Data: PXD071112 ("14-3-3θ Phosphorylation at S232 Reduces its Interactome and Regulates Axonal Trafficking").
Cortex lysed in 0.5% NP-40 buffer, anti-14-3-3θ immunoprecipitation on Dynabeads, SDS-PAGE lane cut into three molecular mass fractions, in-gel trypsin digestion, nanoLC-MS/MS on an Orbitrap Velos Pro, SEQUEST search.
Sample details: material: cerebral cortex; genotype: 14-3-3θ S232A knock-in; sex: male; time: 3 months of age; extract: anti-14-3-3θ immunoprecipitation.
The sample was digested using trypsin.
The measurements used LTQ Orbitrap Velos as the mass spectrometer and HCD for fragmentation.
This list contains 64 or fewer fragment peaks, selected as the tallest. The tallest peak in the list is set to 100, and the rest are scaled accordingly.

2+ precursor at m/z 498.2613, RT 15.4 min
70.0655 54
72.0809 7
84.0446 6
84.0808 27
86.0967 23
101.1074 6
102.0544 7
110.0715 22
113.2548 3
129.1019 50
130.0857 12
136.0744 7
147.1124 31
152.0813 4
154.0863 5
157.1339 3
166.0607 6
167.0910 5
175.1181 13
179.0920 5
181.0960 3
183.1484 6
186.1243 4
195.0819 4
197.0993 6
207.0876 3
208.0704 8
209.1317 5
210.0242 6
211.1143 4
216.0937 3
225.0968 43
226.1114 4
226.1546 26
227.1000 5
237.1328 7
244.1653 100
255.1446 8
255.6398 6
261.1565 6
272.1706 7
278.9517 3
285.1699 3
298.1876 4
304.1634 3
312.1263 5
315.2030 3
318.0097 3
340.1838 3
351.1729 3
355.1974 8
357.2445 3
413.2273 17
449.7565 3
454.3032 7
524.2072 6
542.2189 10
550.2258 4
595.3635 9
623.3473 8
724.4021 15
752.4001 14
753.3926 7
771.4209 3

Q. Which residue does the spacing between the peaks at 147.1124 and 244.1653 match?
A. The peaks are 97.0529 apart, matching proline (P) with residue mass 97.0528.

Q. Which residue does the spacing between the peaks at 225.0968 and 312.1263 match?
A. The spacing of 87.0295 matches serine (S), whose residue mass is 87.0320.

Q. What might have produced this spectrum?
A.
  SHSTEPLPK	confident, 99%

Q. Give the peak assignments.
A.
147.1124 → y1
244.1653 → y2
357.2445 → y3
454.3032 → y4
771.4209 → y7
225.0968 → b2
312.1263 → b3
542.2189 → b5
129.1019 → y1-H2O
130.0857 → y1-NH3
226.1546 → y2-H2O
207.0876 → b2-H2O
524.2072 → b5-H2O
227.1000 → int(EP)
340.1838 → int(EPL)
70.0655 → imm(P)
84.0446 → imm(E-H2O)
84.0808 → imm(K-NH3)
86.0967 → imm(L/I)
101.1074 → imm(K)
102.0544 → imm(E)
110.0715 → imm(H)